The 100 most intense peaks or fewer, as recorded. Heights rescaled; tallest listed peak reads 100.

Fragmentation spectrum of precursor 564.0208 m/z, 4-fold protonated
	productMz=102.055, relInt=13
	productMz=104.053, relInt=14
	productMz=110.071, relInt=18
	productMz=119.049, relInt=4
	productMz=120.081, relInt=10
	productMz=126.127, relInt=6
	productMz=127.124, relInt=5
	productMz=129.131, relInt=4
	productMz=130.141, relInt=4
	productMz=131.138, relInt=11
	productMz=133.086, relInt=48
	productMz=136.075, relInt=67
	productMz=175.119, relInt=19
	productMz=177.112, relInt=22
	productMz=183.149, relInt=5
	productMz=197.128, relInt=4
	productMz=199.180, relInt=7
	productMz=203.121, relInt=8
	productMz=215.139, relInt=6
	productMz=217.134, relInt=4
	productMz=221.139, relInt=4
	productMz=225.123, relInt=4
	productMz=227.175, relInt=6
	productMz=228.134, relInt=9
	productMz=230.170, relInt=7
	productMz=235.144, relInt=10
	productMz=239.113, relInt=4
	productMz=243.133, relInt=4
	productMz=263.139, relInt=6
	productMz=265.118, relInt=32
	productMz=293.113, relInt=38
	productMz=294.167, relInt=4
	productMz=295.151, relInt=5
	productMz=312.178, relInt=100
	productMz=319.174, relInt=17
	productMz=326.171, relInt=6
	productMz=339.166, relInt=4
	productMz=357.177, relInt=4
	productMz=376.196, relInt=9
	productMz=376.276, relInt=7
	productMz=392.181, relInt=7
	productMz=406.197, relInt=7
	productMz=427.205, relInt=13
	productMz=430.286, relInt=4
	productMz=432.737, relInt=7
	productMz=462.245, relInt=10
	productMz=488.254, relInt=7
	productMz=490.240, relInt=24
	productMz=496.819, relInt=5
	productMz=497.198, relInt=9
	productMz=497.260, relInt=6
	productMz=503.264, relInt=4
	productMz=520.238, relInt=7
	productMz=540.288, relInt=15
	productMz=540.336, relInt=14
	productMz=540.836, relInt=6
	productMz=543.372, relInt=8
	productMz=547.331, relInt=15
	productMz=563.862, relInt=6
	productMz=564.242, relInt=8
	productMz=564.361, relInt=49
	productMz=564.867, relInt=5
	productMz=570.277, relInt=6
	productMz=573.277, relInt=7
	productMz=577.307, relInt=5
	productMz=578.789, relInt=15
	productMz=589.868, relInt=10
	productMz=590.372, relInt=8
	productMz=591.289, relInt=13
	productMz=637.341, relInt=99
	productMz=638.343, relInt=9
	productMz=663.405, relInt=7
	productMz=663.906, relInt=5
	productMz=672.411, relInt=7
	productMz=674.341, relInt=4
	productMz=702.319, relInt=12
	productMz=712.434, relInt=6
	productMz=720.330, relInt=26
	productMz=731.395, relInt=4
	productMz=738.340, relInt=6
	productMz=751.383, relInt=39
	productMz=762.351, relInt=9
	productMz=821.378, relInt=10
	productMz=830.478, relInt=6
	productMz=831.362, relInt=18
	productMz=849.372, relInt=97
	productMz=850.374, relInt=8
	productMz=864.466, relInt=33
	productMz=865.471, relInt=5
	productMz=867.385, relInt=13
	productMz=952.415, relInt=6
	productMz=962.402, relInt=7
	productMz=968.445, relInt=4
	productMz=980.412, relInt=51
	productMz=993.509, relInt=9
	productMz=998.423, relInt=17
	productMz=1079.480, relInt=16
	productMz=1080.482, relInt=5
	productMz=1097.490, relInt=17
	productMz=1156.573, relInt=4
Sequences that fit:
1. EGAIHTEEMVYELNPLDHR 0.99
PTMs: none
Calculated mass: 2252.0532 Da
Precursor mass error: +0.4 ppm
Matched intensity: 71%
Bonds covered: 12 of 18
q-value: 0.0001
Measured neutral mass: 2252.054 Da
Residues the ladder does not order: E1-E7
Peaks accounted for:
102.055  a1
104.053  imm(M)
110.071  imm(H)
126.127  reporter
127.124  reporter
129.131  reporter
130.141  reporter
131.138  reporter
136.075  imm(Y)
175.119  y1
215.139  int. EL-CO
225.123  int. EL-H2O
228.134  int. LN
235.144  int. VY-CO
239.113  int. HT
243.133  int. EL
263.139  int. VY
265.118  int. YE-CO
293.113  int. YE
294.167  y2-H2O
295.151  y2-NH3
312.178  y2
319.174  y5++
326.171  int. PLD
339.166  int. ELN-H2O
357.177  int. ELN
376.196  y6++
392.181  int. VYE
406.197  int. YEL
427.205  y3
432.737  y7++
488.254  y8-H2O++
490.240  b5-H2O
497.198  int. HTEE
497.260  y8++
520.238  int. YELN
540.288  y4
570.277  y9-NH3++
578.789  y9++
591.289  b6-H2O
637.341  y5
638.343  y5 iso1
720.330  b7-H2O
738.340  b7
751.383  y6
849.372  b8-H2O
850.374  b8-H2O iso1
864.466  y7
865.471  y7 iso1
867.385  b8
980.412  b9-H2O
993.509  y8
998.423  b9
1079.480  b10-H2O
1080.482  b10-H2O iso1
1097.490  b10
1156.573  y9

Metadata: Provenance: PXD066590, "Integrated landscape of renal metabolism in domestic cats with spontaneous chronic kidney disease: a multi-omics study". Sample: Felis catus. The sample: material: kidney medulla. For digestion, trypsin was used. Data were collected on Orbitrap Fusion Lumos.